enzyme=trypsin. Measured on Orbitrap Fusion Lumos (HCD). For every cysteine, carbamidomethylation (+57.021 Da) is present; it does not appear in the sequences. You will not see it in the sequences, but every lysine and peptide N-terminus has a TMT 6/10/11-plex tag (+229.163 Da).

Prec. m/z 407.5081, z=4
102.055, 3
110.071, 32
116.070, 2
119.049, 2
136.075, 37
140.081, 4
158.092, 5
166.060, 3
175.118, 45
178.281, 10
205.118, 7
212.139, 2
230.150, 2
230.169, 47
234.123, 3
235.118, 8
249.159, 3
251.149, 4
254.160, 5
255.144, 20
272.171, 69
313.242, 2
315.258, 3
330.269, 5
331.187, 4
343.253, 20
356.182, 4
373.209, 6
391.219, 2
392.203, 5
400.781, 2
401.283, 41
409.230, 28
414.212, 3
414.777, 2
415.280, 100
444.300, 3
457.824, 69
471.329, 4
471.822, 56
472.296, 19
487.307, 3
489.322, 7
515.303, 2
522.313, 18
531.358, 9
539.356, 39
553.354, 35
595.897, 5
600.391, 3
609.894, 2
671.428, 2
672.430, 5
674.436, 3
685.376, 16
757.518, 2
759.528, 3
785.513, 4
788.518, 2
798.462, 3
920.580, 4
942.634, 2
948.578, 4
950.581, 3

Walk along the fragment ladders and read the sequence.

The uncharged mass of the precursor at m/z 407.5081 (4+) is 1626.003 Da.

y series, read from the C-terminus, starting from water plus a proton (19.018):
y1 175.118: +156.100 = R
y2 272.171: +97.053 = P
y3 409.230: +137.059 = H
y4 522.313: +113.083 = L/I
y5 685.376: +163.063 = Y
y6 798.462: +113.086 = L/I
Spacing between the final y ion and MH+: 828.55 = a gap, not read here

b ladder from the N-terminus, baseline proton = 1.007:
b1 343.253: +342.246 = L/I with the terminal +229.16
b2 472.296: +129.043 = E
b4 942.634: +470.338 = tentatively K(+229.16) + L/I, order unknown

The complement of y 798.462 lies 357.26 from b 472.296: K(+229.16)

The assignment is LEKIYIHPR, and calculation gives its mass as 1626.002 Da. These steps cannot tell L from I.

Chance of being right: 0.99
Marked peaks:
- 102.055: immonium E
- 110.071: immonium H
- 136.075: immonium Y
- 158.092: y(1)-NH3
- 175.118: y(1)
- 205.118: y(3)++
- 230.169: tag ion
- 235.118: int HP
- 251.149: int IH
- 254.160: y(2)-H2O
- 255.144: y(2)-NH3
- 272.171: y(2)
- 315.258: a(1)
- 343.253: b(1)
- 391.219: y(6)-NH3++
- 392.203: y(3)-NH3
- 409.230: y(3)
- 414.212: int YIH
- 415.280: b(3)++
- 444.300: a(2)
- 471.822: b(4)++
- 472.296: b(2)
- 487.307: int EK
- 522.313: y(4)
- 553.354: b(5)++
- 600.391: int EKI
- 609.894: b(6)++
- 685.376: y(5)
- 798.462: y(6)
- 942.634: b(4)